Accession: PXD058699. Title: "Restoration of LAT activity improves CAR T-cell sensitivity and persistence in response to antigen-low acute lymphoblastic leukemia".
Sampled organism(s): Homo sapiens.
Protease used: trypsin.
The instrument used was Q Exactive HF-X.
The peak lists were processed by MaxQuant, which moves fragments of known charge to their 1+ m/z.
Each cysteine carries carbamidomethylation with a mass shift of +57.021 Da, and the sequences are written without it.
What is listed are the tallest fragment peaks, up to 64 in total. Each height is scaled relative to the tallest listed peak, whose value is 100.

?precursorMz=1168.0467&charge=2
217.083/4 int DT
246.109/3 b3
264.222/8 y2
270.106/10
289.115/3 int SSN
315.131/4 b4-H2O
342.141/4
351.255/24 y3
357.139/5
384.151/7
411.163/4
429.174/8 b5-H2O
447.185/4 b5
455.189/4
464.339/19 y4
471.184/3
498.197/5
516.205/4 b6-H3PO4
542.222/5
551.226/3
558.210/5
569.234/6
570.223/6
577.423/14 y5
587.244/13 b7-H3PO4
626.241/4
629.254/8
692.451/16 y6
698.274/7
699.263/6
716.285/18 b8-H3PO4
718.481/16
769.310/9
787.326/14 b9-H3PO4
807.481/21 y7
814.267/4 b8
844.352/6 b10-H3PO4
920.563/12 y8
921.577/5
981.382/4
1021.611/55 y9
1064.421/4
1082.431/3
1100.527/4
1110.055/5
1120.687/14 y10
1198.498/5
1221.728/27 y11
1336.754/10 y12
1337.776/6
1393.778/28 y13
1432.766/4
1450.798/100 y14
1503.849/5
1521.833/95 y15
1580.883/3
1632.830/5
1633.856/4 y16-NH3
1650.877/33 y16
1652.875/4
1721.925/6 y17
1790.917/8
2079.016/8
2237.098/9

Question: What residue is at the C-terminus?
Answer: Lysine, i.e. K.

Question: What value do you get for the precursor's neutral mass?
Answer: 2334.079 Da. Working: subtract the proton mass 1.00728 from the m/z, then multiply by 2.

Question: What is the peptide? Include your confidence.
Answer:
1) SASSNS[Phospho]AEAGGDTVTLDDILSLK[Label:2H(4)] [fairly confident]
2) SASS[Phospho]NSAEAGGDTVTLDDILSLK[Label:2H(4)] [doubtful]
Same sequence; the site is what is uncertain.

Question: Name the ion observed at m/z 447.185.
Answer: That peak, m/z 447.185, is b5: the first 5 residues (SASSN), charge 1+.

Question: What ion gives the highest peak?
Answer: m/z 1450.798 = y14; the last 14 residues (GGDTVTLDDILSLK), charge 1+.

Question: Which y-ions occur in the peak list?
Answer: y2, y3, y4, y5, y6, y7, y8, y9, y10, y11, y12, y13, y14, y15, y16 and y17.

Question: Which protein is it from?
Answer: Transcription factor 20 (TCF20, Q9UGU0), residues 1367 to 1389.